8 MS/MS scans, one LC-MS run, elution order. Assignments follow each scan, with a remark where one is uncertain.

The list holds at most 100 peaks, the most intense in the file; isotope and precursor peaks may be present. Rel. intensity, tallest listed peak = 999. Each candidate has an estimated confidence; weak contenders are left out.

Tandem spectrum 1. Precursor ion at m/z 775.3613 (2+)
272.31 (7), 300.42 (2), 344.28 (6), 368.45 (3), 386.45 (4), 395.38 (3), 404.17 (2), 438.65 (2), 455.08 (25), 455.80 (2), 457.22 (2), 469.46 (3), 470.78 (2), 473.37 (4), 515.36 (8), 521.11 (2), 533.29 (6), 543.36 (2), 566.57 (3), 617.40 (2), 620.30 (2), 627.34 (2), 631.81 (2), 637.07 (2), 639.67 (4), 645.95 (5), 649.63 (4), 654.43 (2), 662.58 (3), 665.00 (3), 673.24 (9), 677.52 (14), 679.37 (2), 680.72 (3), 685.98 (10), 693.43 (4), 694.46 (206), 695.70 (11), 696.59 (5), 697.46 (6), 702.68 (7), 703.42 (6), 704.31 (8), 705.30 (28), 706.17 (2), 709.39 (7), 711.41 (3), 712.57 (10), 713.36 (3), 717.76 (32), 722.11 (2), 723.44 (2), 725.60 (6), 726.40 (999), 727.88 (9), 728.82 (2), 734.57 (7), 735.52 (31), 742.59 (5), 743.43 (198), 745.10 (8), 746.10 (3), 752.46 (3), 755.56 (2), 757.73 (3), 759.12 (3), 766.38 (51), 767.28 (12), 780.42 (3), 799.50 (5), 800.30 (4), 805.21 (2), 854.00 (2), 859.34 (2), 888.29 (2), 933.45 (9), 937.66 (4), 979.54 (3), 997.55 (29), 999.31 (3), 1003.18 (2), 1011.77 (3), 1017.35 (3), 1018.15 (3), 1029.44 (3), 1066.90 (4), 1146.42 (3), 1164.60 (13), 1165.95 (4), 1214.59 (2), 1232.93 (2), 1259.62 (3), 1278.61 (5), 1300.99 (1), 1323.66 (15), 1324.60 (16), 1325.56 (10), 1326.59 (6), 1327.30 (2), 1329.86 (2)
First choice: (tmt)-RS(ph)PTHEM(ox)NPR (about even)
Fragment assignments:
455.08 b2-H3PO4
726.40 prec-H3PO4++
766.38 prec-H2O++
997.55 y8

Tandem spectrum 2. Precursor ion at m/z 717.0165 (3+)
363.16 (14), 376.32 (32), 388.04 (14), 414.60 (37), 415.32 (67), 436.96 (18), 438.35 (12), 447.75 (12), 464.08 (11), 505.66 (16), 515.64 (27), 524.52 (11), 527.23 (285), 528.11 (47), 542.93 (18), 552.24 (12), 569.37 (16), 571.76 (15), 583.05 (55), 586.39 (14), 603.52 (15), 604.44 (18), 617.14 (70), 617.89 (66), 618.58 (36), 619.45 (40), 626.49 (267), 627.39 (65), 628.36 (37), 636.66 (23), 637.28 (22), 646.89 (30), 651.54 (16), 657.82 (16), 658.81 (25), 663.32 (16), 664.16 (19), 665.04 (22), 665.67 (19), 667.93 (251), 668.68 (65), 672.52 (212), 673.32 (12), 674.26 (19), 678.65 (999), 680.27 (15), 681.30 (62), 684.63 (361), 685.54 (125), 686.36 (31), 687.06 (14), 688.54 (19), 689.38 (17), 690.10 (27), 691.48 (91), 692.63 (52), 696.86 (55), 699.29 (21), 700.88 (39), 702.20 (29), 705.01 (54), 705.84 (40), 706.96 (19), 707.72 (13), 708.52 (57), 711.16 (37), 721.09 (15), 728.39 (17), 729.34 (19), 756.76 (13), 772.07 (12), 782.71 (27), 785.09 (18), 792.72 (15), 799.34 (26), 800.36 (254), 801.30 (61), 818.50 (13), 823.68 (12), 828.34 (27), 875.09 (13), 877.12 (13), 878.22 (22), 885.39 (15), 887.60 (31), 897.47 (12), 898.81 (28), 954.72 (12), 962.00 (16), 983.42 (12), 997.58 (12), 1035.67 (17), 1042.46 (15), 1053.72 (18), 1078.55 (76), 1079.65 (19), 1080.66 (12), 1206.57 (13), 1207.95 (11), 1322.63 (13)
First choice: (tmt)-GAAGGSSTPT(ph)PQHGEEK(tmt) (highly likely); alternatively (tmt)-GAAGGSST(ph)PTPQHGEEK(tmt) (less likely)
Fragment assignments, taking the likeliest candidate:
376.32 y1
527.23 y7++
667.93 y10-H3PO4++
684.63 prec-H3PO4+++
691.48 y4
692.63 y4 13C
699.29 b7-H2O
800.36 b8-H2O
801.30 b8-H2O 13C
828.34 y5
1078.55 b10-H2O
1079.65 b10-H2O 13C

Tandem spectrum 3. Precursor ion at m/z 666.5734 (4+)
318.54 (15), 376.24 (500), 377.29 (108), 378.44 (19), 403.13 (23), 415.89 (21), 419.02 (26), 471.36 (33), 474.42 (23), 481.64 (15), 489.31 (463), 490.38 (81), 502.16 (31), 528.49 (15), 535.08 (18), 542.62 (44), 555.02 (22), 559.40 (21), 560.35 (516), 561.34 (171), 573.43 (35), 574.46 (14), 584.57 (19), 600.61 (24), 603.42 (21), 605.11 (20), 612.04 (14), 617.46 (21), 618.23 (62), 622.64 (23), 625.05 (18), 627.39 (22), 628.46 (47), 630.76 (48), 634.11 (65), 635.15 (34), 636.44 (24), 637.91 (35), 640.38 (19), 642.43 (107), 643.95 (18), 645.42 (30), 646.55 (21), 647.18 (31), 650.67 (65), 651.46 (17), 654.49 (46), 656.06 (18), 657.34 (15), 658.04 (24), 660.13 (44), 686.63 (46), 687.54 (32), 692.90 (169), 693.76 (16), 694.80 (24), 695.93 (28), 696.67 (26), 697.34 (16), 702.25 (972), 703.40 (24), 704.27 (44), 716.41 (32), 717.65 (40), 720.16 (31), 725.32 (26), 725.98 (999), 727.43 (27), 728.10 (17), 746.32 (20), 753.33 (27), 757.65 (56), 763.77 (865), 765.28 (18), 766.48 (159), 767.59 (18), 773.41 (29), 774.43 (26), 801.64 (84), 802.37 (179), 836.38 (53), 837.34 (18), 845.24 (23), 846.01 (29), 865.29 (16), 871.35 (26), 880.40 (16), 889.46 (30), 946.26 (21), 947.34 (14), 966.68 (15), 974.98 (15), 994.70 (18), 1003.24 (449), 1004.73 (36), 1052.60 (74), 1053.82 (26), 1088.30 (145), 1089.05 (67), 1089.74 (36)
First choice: (tmt)-NHPGSDTS(ph)PEAEASSGGGGVALK(tmt) (highly likely); alternatively (tmt)-NHPGSDT(ph)SPEAEASSGGGGVALK(tmt) (less likely)
Fragment assignments, taking the likeliest candidate:
376.24 y1
377.29 y1 13C
489.31 y2
490.38 y2 13C
560.35 y3
561.34 y3 13C
692.90 b11-H2O++
702.25 b11++
716.41 y5
766.48 b12++
773.41 y6
801.64 b13++
1003.24 b19++ or b20-H3PO4++
1088.30 b21++ or b8-NH3

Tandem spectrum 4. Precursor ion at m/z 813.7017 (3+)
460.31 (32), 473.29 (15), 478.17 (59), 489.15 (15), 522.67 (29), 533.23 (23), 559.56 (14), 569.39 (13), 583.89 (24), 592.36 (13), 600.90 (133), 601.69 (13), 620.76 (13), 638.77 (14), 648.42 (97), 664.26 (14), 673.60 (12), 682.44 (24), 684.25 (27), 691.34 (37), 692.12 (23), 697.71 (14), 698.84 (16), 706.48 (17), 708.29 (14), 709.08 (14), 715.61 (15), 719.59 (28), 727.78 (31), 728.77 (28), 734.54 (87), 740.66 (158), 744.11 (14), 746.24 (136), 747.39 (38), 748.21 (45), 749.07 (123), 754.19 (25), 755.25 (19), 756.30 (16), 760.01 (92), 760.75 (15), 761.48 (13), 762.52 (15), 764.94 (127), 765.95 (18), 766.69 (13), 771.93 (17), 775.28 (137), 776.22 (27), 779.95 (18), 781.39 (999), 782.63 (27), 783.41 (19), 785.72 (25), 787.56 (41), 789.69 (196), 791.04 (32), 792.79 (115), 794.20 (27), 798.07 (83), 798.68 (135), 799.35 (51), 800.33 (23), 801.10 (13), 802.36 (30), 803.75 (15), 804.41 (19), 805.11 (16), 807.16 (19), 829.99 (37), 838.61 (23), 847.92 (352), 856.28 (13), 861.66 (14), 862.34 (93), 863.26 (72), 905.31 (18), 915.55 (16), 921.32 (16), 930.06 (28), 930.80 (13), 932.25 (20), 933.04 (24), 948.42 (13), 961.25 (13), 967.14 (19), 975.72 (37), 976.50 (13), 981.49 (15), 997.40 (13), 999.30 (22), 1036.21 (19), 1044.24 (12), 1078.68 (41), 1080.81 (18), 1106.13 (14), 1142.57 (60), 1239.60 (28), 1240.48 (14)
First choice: (tmt)-S(ph)M(ox)SDPK(tmt)PLS(ph)PTADESSR (more likely than not); alternatively (tmt)-SM(ox)S(ph)DPK(tmt)PLS(ph)PTADESSR (less likely)
Fragment assignments, taking the likeliest candidate:
478.17 y4
522.67 y10-H3PO4++
533.23 b3-H3PO4
600.90 b6++
740.66 b9-H3PO4++
746.24 b4
747.39 b4 13C
781.39 prec-H3PO4+++
789.69 b9++ or y12-H2O++
798.68 y13-H3PO4++ or y12++
847.92 y13++
862.34 y8
1142.57 y10
1239.60 y11
1240.48 y11 13C

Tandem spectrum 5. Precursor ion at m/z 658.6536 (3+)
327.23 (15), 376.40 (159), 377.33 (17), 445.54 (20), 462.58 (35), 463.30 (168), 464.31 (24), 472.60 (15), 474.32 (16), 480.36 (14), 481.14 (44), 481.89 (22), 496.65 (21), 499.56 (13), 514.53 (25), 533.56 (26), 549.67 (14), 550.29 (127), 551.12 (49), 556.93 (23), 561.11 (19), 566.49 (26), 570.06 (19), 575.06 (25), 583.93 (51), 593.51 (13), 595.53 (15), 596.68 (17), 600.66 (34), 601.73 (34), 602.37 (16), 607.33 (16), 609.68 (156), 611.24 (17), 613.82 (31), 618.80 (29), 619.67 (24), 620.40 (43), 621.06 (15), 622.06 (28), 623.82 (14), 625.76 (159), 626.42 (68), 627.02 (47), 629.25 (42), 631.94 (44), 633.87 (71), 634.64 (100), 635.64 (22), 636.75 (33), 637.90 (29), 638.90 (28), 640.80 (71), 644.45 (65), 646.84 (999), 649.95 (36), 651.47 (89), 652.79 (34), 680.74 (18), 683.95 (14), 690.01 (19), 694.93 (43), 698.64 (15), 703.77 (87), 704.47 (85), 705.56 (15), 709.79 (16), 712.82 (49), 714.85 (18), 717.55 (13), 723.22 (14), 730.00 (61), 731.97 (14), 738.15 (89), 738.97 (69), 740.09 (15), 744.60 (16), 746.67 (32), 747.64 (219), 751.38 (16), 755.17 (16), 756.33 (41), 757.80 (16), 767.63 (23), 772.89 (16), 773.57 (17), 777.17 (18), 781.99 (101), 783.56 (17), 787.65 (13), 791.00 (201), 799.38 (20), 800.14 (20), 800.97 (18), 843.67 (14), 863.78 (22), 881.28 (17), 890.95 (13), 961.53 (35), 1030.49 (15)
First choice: (tmt)-SSSFGS(ph)VSTSSTSSK(tmt) (less likely); alternatively (tmt)-SSSFGSVS(ph)TSSTSSK(tmt) (less likely); alternatively (tmt)-SSSFGSVST(ph)SSTSSK(tmt) (less likely); alternatively (tmt)-SSSFGSVSTS(ph)STSSK(tmt) (less likely)
Fragment assignments, taking the likeliest candidate:
376.40 y1
377.33 y1 13C
463.30 y2
464.31 y2 13C
550.29 y3
551.12 y3 13C
556.93 y9++
609.68 b10-H2O++
651.47 y4
703.77 b12-H2O++
738.15 y5
747.64 b13-H2O++
791.00 b14-H2O++
961.53 b7

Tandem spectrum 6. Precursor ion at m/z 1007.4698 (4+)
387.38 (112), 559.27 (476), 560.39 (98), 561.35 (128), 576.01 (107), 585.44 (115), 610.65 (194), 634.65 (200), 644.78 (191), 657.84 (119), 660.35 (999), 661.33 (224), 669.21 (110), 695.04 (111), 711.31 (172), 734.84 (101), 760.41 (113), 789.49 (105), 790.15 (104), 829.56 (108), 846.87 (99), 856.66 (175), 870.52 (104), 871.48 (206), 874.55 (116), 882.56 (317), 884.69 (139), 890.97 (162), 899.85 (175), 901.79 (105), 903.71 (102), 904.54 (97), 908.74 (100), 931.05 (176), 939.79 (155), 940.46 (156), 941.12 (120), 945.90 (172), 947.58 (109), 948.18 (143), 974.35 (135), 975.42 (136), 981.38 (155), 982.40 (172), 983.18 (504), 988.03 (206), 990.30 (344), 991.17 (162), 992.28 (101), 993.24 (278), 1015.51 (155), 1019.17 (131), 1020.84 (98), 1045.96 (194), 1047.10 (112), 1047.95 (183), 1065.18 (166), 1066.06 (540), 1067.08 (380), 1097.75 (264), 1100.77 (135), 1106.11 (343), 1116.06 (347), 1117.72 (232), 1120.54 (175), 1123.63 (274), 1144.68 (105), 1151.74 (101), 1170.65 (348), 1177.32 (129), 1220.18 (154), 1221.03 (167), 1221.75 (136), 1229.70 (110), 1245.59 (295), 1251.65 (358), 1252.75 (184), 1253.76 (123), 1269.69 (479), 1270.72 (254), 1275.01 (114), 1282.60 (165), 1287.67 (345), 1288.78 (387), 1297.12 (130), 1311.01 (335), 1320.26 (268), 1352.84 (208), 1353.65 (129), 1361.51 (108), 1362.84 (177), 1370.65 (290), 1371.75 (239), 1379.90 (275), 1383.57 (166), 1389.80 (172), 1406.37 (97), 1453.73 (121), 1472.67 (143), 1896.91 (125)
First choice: (tmt)-SAT(ph)PATDGSATPATDGSVTPATDGSITPATDGSVTPATDR (less likely); alternatively (tmt)-SATPATDGS(ph)ATPATDGSVTPATDGSITPATDGSVTPATDR (less likely); alternatively (tmt)-SATPATDGSAT(ph)PATDGSVTPATDGSITPATDGSVTPATDR (less likely); alternatively (tmt)-SATPAT(ph)DGSATPATDGSVTPATDGSITPATDGSVTPATDR (less likely)
Fragment assignments, taking the likeliest candidate:
559.27 y5
560.39 y5 13C
660.35 y6
661.33 y6 13C
695.04 y14++
983.18 prec-H3PO4++++
1015.51 y21++
1047.95 b20++
1066.06 y22++
1220.18 b24++
1251.65 b11-H2O
1252.75 b11-H2O 13C
1269.69 b11
1270.72 b11 13C
1287.67 y13
1311.01 b26-H2O++
1320.26 b26++
1379.90 y29++
1896.91 b18

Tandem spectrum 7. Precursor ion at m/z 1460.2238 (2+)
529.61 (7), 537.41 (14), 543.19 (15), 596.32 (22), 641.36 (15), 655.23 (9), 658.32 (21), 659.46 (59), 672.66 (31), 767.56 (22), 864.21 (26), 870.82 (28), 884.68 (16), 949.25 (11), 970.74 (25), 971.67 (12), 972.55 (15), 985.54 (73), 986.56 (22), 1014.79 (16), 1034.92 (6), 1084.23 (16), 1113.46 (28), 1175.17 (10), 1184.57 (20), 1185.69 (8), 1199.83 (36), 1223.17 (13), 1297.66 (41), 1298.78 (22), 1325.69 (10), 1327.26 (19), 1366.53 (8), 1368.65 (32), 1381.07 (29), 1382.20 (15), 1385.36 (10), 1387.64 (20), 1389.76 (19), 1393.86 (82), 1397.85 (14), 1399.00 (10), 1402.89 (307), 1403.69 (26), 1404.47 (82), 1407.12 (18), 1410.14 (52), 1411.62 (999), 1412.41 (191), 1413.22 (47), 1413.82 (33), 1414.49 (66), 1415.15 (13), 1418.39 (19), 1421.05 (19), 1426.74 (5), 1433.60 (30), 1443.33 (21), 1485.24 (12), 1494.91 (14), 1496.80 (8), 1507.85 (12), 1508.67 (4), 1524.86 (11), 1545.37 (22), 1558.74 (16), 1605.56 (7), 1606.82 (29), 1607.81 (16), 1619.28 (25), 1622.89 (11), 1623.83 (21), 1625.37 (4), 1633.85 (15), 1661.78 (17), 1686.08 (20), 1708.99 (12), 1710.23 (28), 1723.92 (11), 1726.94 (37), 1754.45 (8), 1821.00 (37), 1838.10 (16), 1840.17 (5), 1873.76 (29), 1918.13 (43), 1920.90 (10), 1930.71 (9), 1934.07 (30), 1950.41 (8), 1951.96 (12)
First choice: (tmt)-AQTQPDDQAIQAGS(ph)TQGLQEGVLVR (more likely than not); alternatively (tmt)-AQTQPDDQAIQAGST(ph)QGLQEGVLVR (less likely)
Fragment assignments, taking the likeliest candidate:
658.32 b4
672.66 y6
970.74 y9
971.67 y9 13C
985.54 b7
986.56 b7 13C
1113.46 b8
1199.83 y11
1297.66 b10
1298.78 b10 13C
1411.62 prec-H3PO4++
1708.99 y17-H3PO4
1723.92 b15-H3PO4
1918.13 y18-NH3

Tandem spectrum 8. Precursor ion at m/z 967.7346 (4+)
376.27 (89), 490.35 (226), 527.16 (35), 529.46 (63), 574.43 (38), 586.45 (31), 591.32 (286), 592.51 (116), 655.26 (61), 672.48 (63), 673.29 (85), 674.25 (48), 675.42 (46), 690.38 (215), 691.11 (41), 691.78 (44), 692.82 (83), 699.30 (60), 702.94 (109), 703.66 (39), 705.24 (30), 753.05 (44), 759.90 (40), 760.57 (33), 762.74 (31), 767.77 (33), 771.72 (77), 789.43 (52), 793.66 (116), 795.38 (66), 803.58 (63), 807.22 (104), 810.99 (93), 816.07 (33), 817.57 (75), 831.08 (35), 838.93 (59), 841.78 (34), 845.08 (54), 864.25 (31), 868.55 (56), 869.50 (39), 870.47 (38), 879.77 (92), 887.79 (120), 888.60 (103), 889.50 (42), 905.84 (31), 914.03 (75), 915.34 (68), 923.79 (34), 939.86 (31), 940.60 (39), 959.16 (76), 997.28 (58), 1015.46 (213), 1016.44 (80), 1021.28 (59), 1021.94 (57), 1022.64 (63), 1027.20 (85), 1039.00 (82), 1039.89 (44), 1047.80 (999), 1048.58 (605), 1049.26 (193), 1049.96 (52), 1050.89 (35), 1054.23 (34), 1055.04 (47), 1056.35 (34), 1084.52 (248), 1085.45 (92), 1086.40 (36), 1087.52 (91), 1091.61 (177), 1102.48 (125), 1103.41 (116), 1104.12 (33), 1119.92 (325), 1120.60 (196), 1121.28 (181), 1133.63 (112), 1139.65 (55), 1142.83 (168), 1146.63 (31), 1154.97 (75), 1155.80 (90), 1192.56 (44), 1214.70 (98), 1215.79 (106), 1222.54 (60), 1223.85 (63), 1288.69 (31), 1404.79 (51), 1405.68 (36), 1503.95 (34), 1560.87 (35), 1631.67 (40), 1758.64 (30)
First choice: (tmt)-LQS(ph)TEFSPSGSEAGSPGLQIYPYEMLVVTNK(tmt) (about even); alternatively (tmt)-LQST(ph)EFSPSGSEAGSPGLQIYPYEMLVVTNK(tmt) (less likely)
Fragment assignments, taking the likeliest candidate:
376.27 y1
490.35 y2
591.32 y3
592.51 y3 13C
673.29 y4-NH3
674.25 y4-NH3 13C
690.38 y4
789.43 y5
793.66 y11++
838.93 b15-H3PO4++
887.79 b15++ or b16-H3PO4++
914.03 y13++
1015.46 b6
1016.44 b6 13C
1039.00 y16-NH3++ or y16-H2O++
1047.80 y16++
1084.52 b7-H2O
1102.48 b7
1119.92 y18++
1214.70 b21-H2O++
1404.79 y10-H2O
1405.68 y10-H2O 13C

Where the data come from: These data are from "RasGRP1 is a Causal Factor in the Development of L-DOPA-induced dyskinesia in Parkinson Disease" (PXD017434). organism=Mus musculus. Striatum lysed in RIPA, acetone precipitated, reduced/alkylated, trypsin digested, TMT labelled and pooled; phosphopeptides enriched with Fe-NTA; nanoLC on PepMap C18 (240 min gradient), Orbitrap Fusion SPS-MS3. Recorded for this sample: material: striatum; treatment: L-DOPA; extract: phosphopeptide enrichment (Fe-NTA). Proteins were digested with trypsin. The instrument was Orbitrap Fusion, and the fragmentation method was CID. Expect fragment mass errors of up to 0.5 m/z.